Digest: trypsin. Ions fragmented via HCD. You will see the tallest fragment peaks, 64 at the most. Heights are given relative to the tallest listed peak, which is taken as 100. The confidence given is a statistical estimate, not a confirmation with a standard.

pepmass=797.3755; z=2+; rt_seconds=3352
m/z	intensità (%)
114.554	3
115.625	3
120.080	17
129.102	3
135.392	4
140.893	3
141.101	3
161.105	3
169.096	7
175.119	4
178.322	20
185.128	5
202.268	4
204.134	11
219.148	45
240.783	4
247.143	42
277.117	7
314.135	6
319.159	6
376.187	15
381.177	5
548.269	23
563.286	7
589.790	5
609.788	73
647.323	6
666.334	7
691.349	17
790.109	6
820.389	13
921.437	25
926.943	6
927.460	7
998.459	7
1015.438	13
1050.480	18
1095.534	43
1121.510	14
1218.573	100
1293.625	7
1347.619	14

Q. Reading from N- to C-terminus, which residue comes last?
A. The residue is lysine (K).

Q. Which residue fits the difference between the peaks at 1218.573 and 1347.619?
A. The residue mass of glutamate (E) is 129.043, which matches the gap of 129.046.

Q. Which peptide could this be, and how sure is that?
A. VFEPAETEGAMLDGK
Posterior probability: 99%
Other contenders: none close

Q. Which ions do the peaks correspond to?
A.
immonium F	120.080
y1-H2O	129.102
internal PA-CO	141.101
internal PA	169.096
y2	204.134
a2	219.148
b2	247.143
internal FE	277.117
y3	319.159
b3	376.187
y5	563.286
y12++	609.788
y7	691.349
y8	820.389
y9	921.437
y10	1050.480
y11	1121.510
y12	1218.573
y13	1347.619